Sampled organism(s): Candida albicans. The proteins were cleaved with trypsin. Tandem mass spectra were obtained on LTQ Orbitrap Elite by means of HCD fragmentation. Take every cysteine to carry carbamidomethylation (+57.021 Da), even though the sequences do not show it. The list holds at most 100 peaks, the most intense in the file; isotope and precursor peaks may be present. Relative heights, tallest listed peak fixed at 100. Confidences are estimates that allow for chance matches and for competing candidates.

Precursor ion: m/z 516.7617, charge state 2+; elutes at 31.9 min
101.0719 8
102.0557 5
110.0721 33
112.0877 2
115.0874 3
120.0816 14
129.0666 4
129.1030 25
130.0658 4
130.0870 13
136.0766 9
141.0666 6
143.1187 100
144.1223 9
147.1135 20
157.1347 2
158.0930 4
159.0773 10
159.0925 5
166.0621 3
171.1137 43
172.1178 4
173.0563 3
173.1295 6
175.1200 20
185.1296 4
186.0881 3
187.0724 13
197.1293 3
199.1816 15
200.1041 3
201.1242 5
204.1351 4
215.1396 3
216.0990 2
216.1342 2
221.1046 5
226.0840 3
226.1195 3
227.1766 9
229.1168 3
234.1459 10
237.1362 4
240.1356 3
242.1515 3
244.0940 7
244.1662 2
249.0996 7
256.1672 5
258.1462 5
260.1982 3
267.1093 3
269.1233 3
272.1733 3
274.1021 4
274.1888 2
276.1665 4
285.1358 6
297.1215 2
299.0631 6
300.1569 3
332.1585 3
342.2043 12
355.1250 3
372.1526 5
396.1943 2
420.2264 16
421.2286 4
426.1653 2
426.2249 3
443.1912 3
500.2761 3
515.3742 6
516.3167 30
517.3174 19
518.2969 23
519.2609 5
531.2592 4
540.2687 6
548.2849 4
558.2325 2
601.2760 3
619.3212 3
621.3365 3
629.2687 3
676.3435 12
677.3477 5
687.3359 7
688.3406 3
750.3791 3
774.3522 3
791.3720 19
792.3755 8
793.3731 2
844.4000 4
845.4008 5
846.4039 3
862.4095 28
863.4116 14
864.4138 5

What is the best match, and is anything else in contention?
AVAN(+0.98)GAQWSK
Conf.: secure, 99%

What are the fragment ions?
101.0719 -> immonium Q, 129.0666 -> int GA, 129.1030 -> y(1)-H2O, 130.0870 -> y(1)-NH3, 143.1187 -> a(2), 144.1223 -> a(2) iso1, 147.1135 -> y(1), 159.0773 -> int AN(+0.98)-CO, 159.0925 -> immonium W, 171.1137 -> b(2), 172.1178 -> b(2) iso1, 173.0563 -> int N(+0.98)G, 187.0724 -> int AN(+0.98), 200.1041 -> int AQ, 216.1342 -> y(2)-H2O, 234.1459 -> y(2), 242.1515 -> b(3), 244.0940 -> int AN(+0.98)G, 372.1526 -> int N(+0.98)GAQ, 396.1943 -> y(7)++, 420.2264 -> y(3), 421.2286 -> y(3) iso1, 531.2592 -> y(4)-NH3, 548.2849 -> y(4), 619.3212 -> y(5), 676.3435 -> y(6), 677.3477 -> y(6) iso1, 774.3522 -> y(7)-NH3, 791.3720 -> y(7), 792.3755 -> y(7) iso1, 793.3731 -> y(7) iso2, 844.4000 -> y(8)-H2O, 862.4095 -> y(8), 863.4116 -> y(8) iso1, 864.4138 -> y(8) iso2